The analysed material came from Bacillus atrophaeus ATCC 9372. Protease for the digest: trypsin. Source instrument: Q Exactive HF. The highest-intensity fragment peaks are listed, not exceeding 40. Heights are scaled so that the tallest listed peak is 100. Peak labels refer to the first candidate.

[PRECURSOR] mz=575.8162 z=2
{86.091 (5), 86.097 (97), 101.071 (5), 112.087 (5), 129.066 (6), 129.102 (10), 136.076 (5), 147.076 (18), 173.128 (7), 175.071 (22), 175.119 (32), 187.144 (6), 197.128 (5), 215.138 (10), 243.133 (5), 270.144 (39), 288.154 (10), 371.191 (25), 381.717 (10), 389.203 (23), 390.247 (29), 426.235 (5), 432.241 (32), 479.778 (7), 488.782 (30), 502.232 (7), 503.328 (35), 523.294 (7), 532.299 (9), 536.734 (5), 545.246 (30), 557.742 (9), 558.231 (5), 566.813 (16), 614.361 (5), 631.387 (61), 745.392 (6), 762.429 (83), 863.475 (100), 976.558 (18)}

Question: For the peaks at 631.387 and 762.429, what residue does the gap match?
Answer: Taking the difference yields 131.042, in agreement with methionine (M), residue mass 131.040.

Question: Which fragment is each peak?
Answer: 86.097 [imm. L/I] | 101.071 [imm. Q] | 112.087 [imm. R-NH3] | 147.076 [a2+] | 175.071 [b2+] | 175.119 [y1+] | 187.144 [internal LT-CO] | 197.128 [internal LT-H2O] | 215.138 [internal LT] | 270.144 [b3-H2O+] | 288.154 [b3+] | 371.191 [b4-H2O+] | 381.717 [y6++] | 389.203 [b4+] | 390.247 [y3+] | 432.241 [y7++] | 479.778 [y8-H2O++] | 488.782 [y8++] | 502.232 [b5-H2O+] | 503.328 [y4+] | 523.294 [y9-H2O++] | 532.299 [y9++] | 566.813 [parent-H2O++] | 614.361 [y5-NH3+] | 631.387 [y5+] | 762.429 [y6+] | 863.475 [y7+] | 976.558 [y8+]

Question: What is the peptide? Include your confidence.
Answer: SSLTMQISKR (confidence 99%)

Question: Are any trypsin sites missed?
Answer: 1 found, after K9.

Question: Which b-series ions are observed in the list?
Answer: b2, b3 and b4.